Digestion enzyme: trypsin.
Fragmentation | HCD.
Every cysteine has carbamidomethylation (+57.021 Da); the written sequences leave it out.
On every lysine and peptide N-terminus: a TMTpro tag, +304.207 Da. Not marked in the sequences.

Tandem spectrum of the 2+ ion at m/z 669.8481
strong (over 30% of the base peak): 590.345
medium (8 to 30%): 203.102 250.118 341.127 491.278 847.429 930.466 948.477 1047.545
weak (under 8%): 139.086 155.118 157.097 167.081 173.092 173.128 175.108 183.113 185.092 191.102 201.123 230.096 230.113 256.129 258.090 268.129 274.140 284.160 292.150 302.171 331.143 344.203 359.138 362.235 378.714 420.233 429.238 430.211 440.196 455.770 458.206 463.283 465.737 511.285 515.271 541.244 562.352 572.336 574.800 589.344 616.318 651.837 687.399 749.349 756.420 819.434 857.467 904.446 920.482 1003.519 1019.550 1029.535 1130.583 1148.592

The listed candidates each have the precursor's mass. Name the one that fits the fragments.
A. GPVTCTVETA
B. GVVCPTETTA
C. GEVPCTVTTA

Candidate C, GEVPCTVTTA. For the b and y ions, the match counts are 6 for A, 5 for B and 11 for C.

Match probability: 99%
Peak annotations:
m/z 191.102: y2+ +TA
m/z 292.150: y3+ +T
m/z 749.349: y7+
m/z 362.235: b1+ +G
m/z 491.278: b2+ +E
m/z 590.345: b3+ +V
m/z 687.399: b4+ +P
m/z 847.429: b5+ +C
m/z 948.477: b6+ +T
m/z 1047.545: b7+ +V
m/z 1148.592: b8+ +T
m/z 173.092: y2-H2O+
m/z 274.140: y3-H2O+
m/z 572.336: b3-H2O+
m/z 930.466: b6-H2O+
m/z 1029.535: b7-H2O+
m/z 1130.583: b8-H2O+
m/z 463.283: a2+
m/z 562.352: a3+
m/z 819.434: a5+
m/z 920.482: a6+
m/z 1019.550: a7+
m/z 173.128: internal-TV-CO
m/z 175.108: internal-TT-CO
m/z 183.113: internal-TV-H2O
m/z 185.092: internal-TT-H2O
m/z 201.123: internal-TV
m/z 203.102: internal-TT
m/z 230.096: internal-PC-CO
m/z 258.090: internal-PC
m/z 284.160: internal-TVT-H2O
m/z 302.171: internal-TVT
m/z 341.127: internal-PCT-H2O
m/z 359.138: internal-PCT
m/z 458.206: internal-VPCT